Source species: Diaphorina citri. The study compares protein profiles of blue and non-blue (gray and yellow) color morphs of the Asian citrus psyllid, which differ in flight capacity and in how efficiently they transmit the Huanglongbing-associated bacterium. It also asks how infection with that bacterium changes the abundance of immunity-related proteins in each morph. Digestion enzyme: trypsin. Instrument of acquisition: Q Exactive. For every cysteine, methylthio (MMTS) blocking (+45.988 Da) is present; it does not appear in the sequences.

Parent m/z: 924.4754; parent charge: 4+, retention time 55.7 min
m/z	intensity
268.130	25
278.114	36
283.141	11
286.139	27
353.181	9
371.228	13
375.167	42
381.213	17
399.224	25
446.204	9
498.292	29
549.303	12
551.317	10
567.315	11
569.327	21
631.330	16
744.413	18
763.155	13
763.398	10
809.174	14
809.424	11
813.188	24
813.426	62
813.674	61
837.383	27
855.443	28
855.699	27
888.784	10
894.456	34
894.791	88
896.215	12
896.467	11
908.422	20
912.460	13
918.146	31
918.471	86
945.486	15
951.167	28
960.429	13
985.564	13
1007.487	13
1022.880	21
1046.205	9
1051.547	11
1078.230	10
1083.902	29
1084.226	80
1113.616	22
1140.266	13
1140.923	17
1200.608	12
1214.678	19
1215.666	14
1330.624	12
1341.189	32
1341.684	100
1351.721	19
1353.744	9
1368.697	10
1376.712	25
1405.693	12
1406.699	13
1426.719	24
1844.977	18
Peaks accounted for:
631.330: y5
744.413: y6
985.564: y8
1113.616: y9
1214.678: y10
1351.721: y11
1844.977: y16
1341.189: y24^2+
894.456: y24^3+
1376.712: y25^2+
918.146: y25^3+
951.167: y26^3+
1051.547: y29^3+
1083.902: y30^3+
278.114: b2
375.167: b3
446.204: b4
1084.226: b30^3+
268.130: int. PST-H2O
283.141: int. APN
286.139: int. PST
353.181: int. PAPS
399.224: int. PSTL
498.292: int. PSTLV
567.315: int. PAPSTL
569.327: int. PSTLVA
894.791: y24^3+ isotope
1341.684: y24^2+ isotope
Sequence: NYPAPSTLVAPNAPADRDPPLADHTQQIIWQAAR
Posterior probability: 90%
Modified residues: none
Calculated monoisotopic mass: 3693.8652 Da
Bonds covered: 15 of 33